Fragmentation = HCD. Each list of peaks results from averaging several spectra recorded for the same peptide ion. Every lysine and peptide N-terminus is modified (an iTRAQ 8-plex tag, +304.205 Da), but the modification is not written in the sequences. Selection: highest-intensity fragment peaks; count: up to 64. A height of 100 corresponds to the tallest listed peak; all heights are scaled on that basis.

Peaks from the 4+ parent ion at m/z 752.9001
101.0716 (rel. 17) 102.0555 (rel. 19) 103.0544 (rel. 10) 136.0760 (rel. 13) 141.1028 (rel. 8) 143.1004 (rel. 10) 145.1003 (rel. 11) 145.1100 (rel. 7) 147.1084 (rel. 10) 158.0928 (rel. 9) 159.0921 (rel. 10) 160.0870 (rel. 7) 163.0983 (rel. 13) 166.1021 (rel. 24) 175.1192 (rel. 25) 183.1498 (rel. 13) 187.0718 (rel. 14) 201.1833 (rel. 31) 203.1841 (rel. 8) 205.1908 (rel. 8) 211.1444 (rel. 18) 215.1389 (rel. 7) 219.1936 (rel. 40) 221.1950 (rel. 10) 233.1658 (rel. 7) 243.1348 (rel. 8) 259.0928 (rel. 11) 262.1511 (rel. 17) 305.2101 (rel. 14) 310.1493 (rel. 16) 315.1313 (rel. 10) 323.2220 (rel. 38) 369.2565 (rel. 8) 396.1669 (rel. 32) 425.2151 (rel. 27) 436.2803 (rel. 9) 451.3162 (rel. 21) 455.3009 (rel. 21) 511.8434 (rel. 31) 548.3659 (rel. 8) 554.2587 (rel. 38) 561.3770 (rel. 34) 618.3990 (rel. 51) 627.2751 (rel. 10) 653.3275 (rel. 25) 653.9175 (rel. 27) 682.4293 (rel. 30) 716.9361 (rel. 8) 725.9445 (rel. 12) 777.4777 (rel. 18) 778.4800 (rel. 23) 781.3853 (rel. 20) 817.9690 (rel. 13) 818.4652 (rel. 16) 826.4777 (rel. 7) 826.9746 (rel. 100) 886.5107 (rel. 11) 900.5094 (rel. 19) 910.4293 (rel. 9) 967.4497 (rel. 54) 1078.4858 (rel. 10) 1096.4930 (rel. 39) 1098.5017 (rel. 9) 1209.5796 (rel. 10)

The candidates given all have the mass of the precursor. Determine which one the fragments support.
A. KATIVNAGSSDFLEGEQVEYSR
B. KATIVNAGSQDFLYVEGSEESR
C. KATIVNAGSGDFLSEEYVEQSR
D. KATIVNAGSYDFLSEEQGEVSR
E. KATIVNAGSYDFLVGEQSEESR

Answer: A, KATIVNAGSSDFLEGEQVEYSR. Compare the matched b and y ions: 20 for A, 10 for B, 12 for C, 10 for D and 10 for E.

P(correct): 99%
Peak labels: Imm-Q (101.07), Imm-E (102.06), Imm-Y (136.08), y1-NH3 (158.09), y1 (175.12), internal EG (187.07), internal TI (215.14), internal LE (243.13), y2 (262.15), whole tag (305.21), internal GEQ (315.13), b1++ (369.26), y3 (425.22), b3++ (455.30), b4++ (511.84), y4 (554.26), b5++ (561.38), b6++ (618.40), y5 (653.33), b7++ (653.92), b8++ (682.43), b9-H2O++ (716.94), b9++ (725.94), y6 (781.39), b11-H2O++ (817.97), b11-NH3++ (818.47), b11++ (826.97), b12++ (900.51), y7 (910.43), y8 (967.45), y9-H2O (1078.49), y9 (1096.49), y10 (1209.58)